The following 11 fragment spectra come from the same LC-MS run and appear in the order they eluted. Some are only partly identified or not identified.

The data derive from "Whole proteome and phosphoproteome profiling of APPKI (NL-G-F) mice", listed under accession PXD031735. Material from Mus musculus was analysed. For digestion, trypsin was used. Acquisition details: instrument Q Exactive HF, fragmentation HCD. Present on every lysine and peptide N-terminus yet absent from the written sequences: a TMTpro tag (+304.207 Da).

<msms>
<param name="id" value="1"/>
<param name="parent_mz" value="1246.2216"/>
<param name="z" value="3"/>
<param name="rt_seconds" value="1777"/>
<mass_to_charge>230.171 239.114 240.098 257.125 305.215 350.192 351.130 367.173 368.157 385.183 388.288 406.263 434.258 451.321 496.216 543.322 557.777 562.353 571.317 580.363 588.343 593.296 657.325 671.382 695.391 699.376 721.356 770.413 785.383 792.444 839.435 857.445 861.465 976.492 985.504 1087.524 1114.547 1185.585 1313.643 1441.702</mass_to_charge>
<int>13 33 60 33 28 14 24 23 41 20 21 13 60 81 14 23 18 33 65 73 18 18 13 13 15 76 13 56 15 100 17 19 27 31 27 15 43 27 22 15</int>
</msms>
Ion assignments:
- 451.321: y1+
- 580.363: y2+
- 695.391: y3+
- 792.444: y4+
- 434.258: b1+
- 571.317: b2+
- 699.376: b3+
- 350.192: b3++
- 770.413: b4+
- 857.445: b5+
- 985.504: b6+
- 1114.547: b7+
- 557.777: b7++
- 1185.585: b8+
- 593.296: b8++
- 1313.643: b9+
- 657.325: b9++
- 1441.702: b10+
- 721.356: b10++
- 785.383: b11++
- 562.353: y2-H2O+
- 861.465: y5-H3PO4+
- 976.492: y6-H3PO4+
- 839.435: b5-H2O+
- 406.263: a1+
- 543.322: a2+
- 671.382: a3+
- 257.125: int(QQ)
- 385.183: int(QQQ)
- 305.215: tag ion
Putative peptide: EHQASQEAQQQQQQQGLS(+79.97)DQDS(+79.97)PDEK at M+1
Confidence in the match: 95%
Protein match: Transmembrane and coiled-coil domains protein 2 (Tmcc2, Q80W04) | Order not fixed by the main ion series: Q12-S22

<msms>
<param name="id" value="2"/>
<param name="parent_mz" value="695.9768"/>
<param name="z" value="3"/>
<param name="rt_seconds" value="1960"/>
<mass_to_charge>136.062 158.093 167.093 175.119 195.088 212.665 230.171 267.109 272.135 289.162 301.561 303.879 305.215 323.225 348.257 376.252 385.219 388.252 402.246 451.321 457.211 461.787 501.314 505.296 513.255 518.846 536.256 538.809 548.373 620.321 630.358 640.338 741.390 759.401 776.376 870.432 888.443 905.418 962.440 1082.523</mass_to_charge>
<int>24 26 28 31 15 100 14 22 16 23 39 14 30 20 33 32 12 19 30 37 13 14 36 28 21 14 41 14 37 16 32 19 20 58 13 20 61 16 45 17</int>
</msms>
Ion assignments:
- 175.119: y1+
- 289.162: y3+
- 402.246: y4+
- 501.314: y5+
- 630.358: y6+
- 759.401: y7+
- 888.443: y8+
- 513.255: y9++
- 1082.523: y10+
- 376.252: b1+
- 505.296: b2+
- 620.321: b3+
- 158.093: y1-NH3+
- 272.135: y3-NH3+
- 385.219: y4-NH3+
- 741.390: y7-H2O+
- 870.432: y8-H2O+
- 776.376: b5-H3PO4+
- 905.418: b6-H3PO4+
- 962.440: b7-H3PO4+
- 348.257: a1+
- 167.093: int(GH-CO)
- 195.088: int(GH)
- 267.109: int(HE)
- 305.215: tag ion
Putative peptide: AEDS(+79.97)SEGHEEEVLGGR at M+1
Confidence in the match: 60%
Not ruled out: AEDSS(+79.97)EGHEEEVLGGR at M+1, 35%
The fragments leave the site open.
Protein match: Receptor-type tyrosine-protein phosphatase-like N (Ptprn, Q60673)

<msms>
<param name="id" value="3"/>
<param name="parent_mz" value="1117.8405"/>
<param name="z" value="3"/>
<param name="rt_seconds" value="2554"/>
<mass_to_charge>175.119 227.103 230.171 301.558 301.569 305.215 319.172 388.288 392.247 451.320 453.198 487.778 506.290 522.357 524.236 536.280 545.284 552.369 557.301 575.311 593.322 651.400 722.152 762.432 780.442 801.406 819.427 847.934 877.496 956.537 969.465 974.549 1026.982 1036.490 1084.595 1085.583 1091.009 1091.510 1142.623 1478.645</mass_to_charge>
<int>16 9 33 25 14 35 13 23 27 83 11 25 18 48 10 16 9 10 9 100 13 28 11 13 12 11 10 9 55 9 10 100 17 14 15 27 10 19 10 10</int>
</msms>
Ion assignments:
- 451.320: y1+
- 522.357: y2+
- 651.400: y3+
- 780.442: y4+
- 877.496: y5+
- 974.549: y6+
- 487.778: y6++
- 392.247: b1+
- 506.290: b2+
- 593.322: b3+
- 545.284: b7++
- 762.432: y4-H2O+
- 956.537: y6-H2O+
- 1084.595: y7-H2O+
- 1085.583: y7-NH3+
- 575.311: b3-H2O+
- 801.406: b5-H2O+
- 536.280: b7-H2O++
- 227.103: int(PE)
- 453.198: int(PPEE)
- 524.236: int(PPEEA)
- 305.215: tag ion
Putative peptide: SNSPENRVPT(+79.97)QQS(+79.97)EDDQPPEEAK at M+1
Confidence in the match: 45%
Not ruled out: SNS(+79.97)PENRVPTQQS(+79.97)EDDQPPEEAK at M+1, 30%; SNS(+79.97)PENRVPT(+79.97)QQSEDDQPPEEAK at M+1, 15%
The fragments leave the site open.
Protein match: 480-kDa ankyrinG (Ank3, W6PPR4)

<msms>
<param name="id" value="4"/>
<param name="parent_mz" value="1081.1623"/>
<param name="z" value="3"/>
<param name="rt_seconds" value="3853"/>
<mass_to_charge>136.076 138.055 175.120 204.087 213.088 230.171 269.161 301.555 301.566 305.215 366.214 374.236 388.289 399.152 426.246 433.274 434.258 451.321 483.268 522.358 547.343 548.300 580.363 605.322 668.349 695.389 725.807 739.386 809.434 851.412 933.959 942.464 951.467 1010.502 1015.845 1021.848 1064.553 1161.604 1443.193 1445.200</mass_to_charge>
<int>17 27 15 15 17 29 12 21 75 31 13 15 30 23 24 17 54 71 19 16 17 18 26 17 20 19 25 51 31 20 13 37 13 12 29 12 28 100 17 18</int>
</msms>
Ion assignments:
- 175.120: y1+
- 426.246: y4+
- 483.268: y5+
- 668.349: y7+
- 739.386: y8+
- 1064.553: y11+
- 1161.604: y12+
- 434.258: b1+
- 547.343: b2+
- 136.076: Imm-Y
- 305.215: tag ion
Putative peptide: ELHYGREES(+79.97)GEQLS(+79.97)PPVEAGQGPPGR at M+1
Confidence in the match: 75%
Not ruled out: ELHY(+79.97)GREESGEQLS(+79.97)PPVEAGQGPPGR at M+1, 10%
The fragments leave the site open.
Protein match: Zinc finger and BTB domain containing 16 (Zbtb16, Q3UQ17)

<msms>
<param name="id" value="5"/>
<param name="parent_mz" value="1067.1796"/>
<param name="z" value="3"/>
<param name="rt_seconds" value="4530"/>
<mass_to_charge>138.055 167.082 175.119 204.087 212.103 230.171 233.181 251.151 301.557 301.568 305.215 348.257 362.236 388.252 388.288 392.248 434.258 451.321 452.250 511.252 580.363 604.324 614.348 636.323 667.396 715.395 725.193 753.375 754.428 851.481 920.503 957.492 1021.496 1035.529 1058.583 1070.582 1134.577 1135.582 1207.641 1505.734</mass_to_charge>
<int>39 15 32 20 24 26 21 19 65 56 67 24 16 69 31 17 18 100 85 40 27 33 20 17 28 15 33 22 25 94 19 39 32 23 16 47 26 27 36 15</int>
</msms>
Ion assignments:
- 451.321: y1+
- 580.363: y2+
- 667.396: y3+
- 754.428: y4+
- 851.481: y5+
- 452.250: b1+
- 1021.496: b6+
- 1134.577: b7+
- 636.323: b8++
- 920.503: y6-H3PO4+
- 1035.529: y7-H3PO4+
- 1505.734: y12-H3PO4+
- 753.375: y12-H3PO4++
- 614.348: b3-CH4SO+
- 715.395: b4-CH4SO+
- 957.492: b6-CH4SO+
- 1070.582: b7-CH4SO+
- 1207.641: b8-CH4SO+
- 305.215: tag ion
- 1135.582: b7+ isotope
Putative peptide: M(+15.99)PETNQLHLPNPSSQADS(+79.97)PSSEK at M+1
Confidence in the match: 99%
Protein match: LIM and calponin homology domains-containing protein 1 (Limch1, Q3UH68) | Order not fixed by the main ion series: P2-Q6, L9-S18

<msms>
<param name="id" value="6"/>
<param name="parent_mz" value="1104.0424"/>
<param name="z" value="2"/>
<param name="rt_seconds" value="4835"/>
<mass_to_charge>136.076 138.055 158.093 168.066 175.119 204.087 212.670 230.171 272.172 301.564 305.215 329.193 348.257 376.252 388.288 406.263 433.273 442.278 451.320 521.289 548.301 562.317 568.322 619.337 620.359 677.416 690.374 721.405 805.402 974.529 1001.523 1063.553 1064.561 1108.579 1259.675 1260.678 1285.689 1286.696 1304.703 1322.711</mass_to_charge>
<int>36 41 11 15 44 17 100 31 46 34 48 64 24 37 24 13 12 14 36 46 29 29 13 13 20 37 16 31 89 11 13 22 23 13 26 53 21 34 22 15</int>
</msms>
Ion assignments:
- 175.119: y1+
- 329.193: y3+
- 376.252: b1+
- 433.273: b2+
- 562.317: b3+
- 690.374: b4+
- 805.402: b5+
- 1001.523: b7+
- 158.093: y1-NH3+
- 348.257: a1+
- 305.215: tag ion
Putative peptide: AGEQDPVPTPAELTS(+79.97)PGR at M+1
Confidence in the match: 55%
Not ruled out: AGEQDPVPT(+79.97)PAELTSPGR at M+1, 30%; AGEQDPVPTPAELT(+79.97)SPGR at M+1, 5%
The fragments leave the site open.
Protein match: Sorbin and SH3 domain-containing protein 1 (Sorbs1, Q62417)

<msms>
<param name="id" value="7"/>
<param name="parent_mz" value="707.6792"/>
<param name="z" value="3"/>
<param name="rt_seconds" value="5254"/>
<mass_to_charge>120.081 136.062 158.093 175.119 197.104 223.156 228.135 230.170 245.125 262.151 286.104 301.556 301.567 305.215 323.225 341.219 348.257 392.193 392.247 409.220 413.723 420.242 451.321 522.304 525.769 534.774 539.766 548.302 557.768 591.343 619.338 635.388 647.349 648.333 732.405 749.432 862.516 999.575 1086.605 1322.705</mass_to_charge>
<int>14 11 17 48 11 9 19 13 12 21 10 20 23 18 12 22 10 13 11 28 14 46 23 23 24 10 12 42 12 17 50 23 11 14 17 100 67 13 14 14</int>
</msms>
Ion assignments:
- 175.119: y1+
- 262.151: y2+
- 409.220: y3+
- 522.304: y4+
- 635.388: y5+
- 749.432: y6+
- 862.516: y7+
- 999.575: y8+
- 1086.605: y9+
- 420.242: b1+
- 548.302: b2+
- 619.338: b3+
- 158.093: y1-NH3+
- 245.125: y2-NH3+
- 392.193: y3-NH3+
- 732.405: y6-NH3+
- 392.247: a1+
- 591.343: a3+
- 228.135: int(IN)
- 341.219: int(INL)
- 120.081: Imm-F
- 305.215: tag ion
Putative peptide: DQATS(+79.97)M(+15.99)SHINLLFSR at M+1
Confidence in the match: 65%
Not ruled out: DQAT(+79.97)SM(+15.99)SHINLLFSR at M+1, 30%
The fragments leave the site open.
Protein match: Family with sequence similarity 171, member A1 (Fam171a1, A2ATK9)

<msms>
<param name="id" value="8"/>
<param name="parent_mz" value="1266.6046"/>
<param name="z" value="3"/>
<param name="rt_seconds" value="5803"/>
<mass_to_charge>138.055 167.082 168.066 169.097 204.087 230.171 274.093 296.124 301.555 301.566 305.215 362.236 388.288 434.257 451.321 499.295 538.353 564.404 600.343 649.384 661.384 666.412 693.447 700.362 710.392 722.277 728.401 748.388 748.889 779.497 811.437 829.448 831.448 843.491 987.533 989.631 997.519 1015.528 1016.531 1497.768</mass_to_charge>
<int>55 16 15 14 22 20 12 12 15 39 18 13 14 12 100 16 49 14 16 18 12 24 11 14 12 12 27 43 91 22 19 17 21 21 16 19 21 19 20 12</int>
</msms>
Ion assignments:
- 451.321: y1+
- 538.353: y2+
- 666.412: y3+
- 779.497: y4+
- 989.631: y6+
- 362.236: b1+
- 499.295: b2+
- 600.343: b3+
- 728.401: b4+
- 829.448: b5+
- 1015.528: b6+
- 649.384: y3-NH3+
- 748.388: y10-NH3++
- 710.392: b4-H2O+
- 811.437: b5-H2O+
- 997.519: b6-H2O+
- 987.533: a6+
- 305.215: tag ion
- 748.889: y10-NH3++ isotope
- 1016.531: b6+ isotope
Putative peptide: GHTQTWPDTSS(+79.97)PEVM(+15.99)QTQVES(+79.97)PLLQSK at M+2
Confidence in the match: 50%
Not ruled out: GHTQTWPDTS(+79.97)SPEVM(+15.99)QTQVES(+79.97)PLLQSK at M+2, 15%; GHTQTWPDT(+79.97)SSPEVM(+15.99)QTQVES(+79.97)PLLQSK at M+2, 10%; GHTQTWPDTSSPEVM(+15.99)QT(+79.97)QVES(+79.97)PLLQSK at M+2, 5%; anything else, 20%
The fragments leave the site open.

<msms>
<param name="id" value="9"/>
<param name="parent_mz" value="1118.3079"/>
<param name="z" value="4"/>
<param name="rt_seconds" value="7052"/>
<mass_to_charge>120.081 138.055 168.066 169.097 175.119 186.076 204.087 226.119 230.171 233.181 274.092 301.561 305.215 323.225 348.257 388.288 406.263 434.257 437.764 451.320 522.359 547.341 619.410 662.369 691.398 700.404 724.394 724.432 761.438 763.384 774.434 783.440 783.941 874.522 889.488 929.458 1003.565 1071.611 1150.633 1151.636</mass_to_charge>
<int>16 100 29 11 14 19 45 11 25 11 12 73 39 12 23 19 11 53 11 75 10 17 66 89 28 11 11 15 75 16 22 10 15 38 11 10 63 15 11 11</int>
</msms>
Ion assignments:
- 451.320: y1+
- 522.359: y2+
- 619.410: y3+
- 434.257: b1+
- 547.341: b2+
- 662.369: b3+
- 761.438: b4+
- 874.522: b5+
- 1003.565: b6+
- 1150.633: b7+
- 1071.611: y8-H3PO4+
- 691.398: y11-H3PO4++
- 783.440: y13-H3PO4++
- 406.263: a1+
- 169.097: int(AP)
- 226.119: int(PQ)
- 120.081: Imm-F
- 305.215: tag ion
- 783.941: y13-H3PO4++ isotope
- 1151.636: b7+ isotope
Putative peptide: EIDVLEFGES(+79.97)APAASKENSAAPSPGRPQSAS(+79.97)PAK at M+2
Confidence in the match: 25%
Not ruled out: EIDVLEFGESAPAASKENS(+79.97)AAPSPGRPQSAS(+79.97)PAK at M+2, 20%; EIDVLEFGESAPAAS(+79.97)KENSAAPSPGRPQSAS(+79.97)PAK at M+2, 20%; EIDVLEFGESAPAASKENSAAPS(+79.97)PGRPQSAS(+79.97)PAK at M+2, 15%; anything else, 20%
The fragments leave the site open.

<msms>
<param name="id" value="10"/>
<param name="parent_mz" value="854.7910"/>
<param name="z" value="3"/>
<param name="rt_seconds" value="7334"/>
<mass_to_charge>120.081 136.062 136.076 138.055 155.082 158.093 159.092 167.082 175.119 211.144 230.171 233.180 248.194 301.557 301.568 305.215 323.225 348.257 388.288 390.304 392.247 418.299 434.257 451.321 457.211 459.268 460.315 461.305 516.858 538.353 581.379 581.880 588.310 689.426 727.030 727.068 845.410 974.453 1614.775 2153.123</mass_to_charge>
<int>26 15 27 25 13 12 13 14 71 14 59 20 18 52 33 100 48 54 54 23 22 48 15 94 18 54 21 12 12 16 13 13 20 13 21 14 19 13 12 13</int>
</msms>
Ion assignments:
- 175.119: y1+
- 459.268: y4+
- 588.310: y5+
- 845.410: y7+
- 974.453: y8+
- 418.299: b1+
- 158.093: y1-NH3+
- 460.315: b3-H3PO4++
- 516.858: b4-H3PO4++
- 581.379: b5-H3PO4++
- 390.304: a1+
- 305.215: tag ion
- 581.880: b5-H3PO4++ isotope
Putative peptide: LKS(+79.97)IEQSIEQEEGLNR at M+1
Confidence in the match: 98%
Protein match: Syntaxin-1A (Stx1a, O35526) | Order not fixed by the main ion series: K2-I8, Q10-E11, G13-N15

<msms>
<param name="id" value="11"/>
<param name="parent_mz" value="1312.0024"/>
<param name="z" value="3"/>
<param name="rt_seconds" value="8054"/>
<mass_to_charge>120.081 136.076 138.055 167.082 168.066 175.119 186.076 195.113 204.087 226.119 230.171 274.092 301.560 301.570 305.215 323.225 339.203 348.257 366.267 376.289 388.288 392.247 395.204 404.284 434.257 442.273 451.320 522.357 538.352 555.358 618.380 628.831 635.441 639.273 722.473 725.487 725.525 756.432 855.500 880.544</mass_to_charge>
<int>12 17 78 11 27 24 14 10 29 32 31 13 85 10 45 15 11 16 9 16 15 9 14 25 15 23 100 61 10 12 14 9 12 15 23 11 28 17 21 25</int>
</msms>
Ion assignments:
- 451.320: y1+
- 522.357: y2+
- 635.441: y3+
- 722.473: y4+
- 880.544: y6+
- 442.273: b1+
- 555.358: b2+
- 756.432: b4+
- 855.500: b5+
- 628.831: b10-H3PO4++
- 339.203: int(PQL)
- 305.215: tag ion
Putative peptide: HLSNVSS(+79.97)TGSIDMVDSPQLATLADEVSASLAK at M+2
Confidence in the match: 20%
Not ruled out: HLSNVS(+79.97)STGSIDMVDSPQLATLADEVSASLAK at M+2, 20%; HLSNVSSTGS(+79.97)IDMVDSPQLATLADEVSASLAK at M+2, 20%; HLSNVSST(+79.97)GSIDMVDSPQLATLADEVSASLAK at M+2, 15%; anything else, 25%
The fragments leave the site open.